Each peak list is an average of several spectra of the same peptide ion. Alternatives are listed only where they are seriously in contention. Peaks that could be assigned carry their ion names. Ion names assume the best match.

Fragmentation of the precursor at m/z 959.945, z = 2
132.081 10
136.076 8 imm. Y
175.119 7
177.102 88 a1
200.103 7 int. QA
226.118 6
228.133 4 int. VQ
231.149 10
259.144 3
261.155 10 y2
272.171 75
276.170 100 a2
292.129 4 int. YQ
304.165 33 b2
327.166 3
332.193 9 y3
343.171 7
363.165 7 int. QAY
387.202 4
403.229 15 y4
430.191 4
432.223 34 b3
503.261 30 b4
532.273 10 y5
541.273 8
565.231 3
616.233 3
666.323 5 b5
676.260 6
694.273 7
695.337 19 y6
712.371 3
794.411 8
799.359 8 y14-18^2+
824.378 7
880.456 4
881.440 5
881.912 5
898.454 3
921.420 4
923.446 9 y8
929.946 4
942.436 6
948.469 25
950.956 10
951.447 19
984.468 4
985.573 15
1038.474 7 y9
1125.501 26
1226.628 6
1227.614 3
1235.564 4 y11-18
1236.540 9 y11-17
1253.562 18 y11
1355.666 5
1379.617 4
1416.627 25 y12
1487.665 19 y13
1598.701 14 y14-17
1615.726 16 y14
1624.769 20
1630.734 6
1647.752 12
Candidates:
1. [+57.0215]-FVQAYQSDEVYEAANK (99%)
Modified residues: carbamidomethylation on the N-terminus; Molecular formula: C85H123N21O30; Calculated mass: 1917.8745 Da; Intensity explained: 59%; Cleavages seen: 11 of 15; Organism: Escherichia coli

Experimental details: Derived from Escherichia coli. The experiment used HCD for fragmentation.